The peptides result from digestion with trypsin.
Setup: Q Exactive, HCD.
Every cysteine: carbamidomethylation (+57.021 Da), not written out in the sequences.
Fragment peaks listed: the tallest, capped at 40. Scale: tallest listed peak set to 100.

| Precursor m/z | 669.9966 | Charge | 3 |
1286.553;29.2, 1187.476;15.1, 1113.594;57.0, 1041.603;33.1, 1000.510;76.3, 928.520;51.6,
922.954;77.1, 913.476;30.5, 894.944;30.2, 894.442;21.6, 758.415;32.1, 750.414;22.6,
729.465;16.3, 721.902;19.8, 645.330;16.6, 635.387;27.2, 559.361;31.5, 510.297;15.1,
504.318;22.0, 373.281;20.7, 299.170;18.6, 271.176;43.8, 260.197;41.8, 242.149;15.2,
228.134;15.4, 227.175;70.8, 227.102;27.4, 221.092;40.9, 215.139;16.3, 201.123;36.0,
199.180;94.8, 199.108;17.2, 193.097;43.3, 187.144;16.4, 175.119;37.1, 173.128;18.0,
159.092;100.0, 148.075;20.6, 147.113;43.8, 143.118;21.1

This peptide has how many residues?
Length: 17 residues.

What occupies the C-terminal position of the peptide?
K = lysine.

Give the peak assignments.
147.113 y1, 260.197 y2, 373.281 y3, 187.144 y3++, 559.361 y4, 729.465 y6, 721.902 y12++, 894.442 y15++, 922.954 y16++, 221.092 b2, 193.097 a2, 159.092 imm. W, 894.944 y15++ isotope

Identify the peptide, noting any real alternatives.
* YGN[Deamidated]DDERADEIAVWLLK (95%)

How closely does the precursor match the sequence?
With a calculated m/z of 669.9935, the error comes to +4.7 ppm.